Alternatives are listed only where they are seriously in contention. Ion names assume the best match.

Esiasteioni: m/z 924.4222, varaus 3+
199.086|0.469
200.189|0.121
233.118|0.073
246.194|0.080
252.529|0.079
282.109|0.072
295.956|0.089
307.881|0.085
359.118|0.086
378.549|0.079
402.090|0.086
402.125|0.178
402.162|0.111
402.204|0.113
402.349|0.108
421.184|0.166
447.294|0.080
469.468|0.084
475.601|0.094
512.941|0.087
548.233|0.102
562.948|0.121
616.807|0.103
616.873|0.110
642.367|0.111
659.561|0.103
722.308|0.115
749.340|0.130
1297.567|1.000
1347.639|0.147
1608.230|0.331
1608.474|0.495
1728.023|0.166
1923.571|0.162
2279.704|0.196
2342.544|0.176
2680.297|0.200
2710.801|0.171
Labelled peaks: y4 at 421.184 | y7 +SDV at 722.308 | y12 at 1297.567
Candidates, best first: {"IDPSVTMMQVEDKPDVTYSDVGGC[Carbamidomethyl]K": "60%"}

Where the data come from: The material is from Schistosoma mansoni. Sample conditions: material: esophageal fragment of adult worm; time: adult, 45 days after mouse infection. Proteolytic enzyme: trypsin. Instrument = Q Exactive HF.